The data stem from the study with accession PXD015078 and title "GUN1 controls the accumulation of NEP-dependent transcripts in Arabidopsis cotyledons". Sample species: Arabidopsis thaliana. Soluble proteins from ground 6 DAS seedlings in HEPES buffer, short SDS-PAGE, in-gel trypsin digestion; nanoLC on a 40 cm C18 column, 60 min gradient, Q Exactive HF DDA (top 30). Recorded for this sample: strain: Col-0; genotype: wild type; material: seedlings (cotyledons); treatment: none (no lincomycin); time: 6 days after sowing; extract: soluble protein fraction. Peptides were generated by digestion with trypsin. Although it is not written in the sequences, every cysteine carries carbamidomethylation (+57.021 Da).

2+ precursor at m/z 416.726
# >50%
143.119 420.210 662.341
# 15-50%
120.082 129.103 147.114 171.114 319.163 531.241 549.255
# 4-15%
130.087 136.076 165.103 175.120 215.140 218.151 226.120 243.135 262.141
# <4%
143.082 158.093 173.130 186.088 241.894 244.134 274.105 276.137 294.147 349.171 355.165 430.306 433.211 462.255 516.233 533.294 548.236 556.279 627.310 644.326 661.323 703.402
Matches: {"GLLETGDK": 0.99}
Mods: none
Theoretical neutral mass: 831.4338 Da
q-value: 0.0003
Precursor neutral mass: 831.437 Da
Order not fixed by the main ion series: G1-L2
Assigned peaks: {"y1 +K": 147.11, "y2 +D": 262.14, "y3 +G": 319.16, "y4 +T": 420.21, "y5 +E": 549.26, "y6 +L": 662.34, "b2 +GL": 171.11, "y1-H2O": 129.10, "y1-NH3": 130.09, "y2-H2O": 244.13, "y5-H2O": 531.24, "y6-H2O": 644.33, "a2": 143.12, "internal LE-CO": 215.14, "internal LE": 243.14, "internal TGD": 274.11}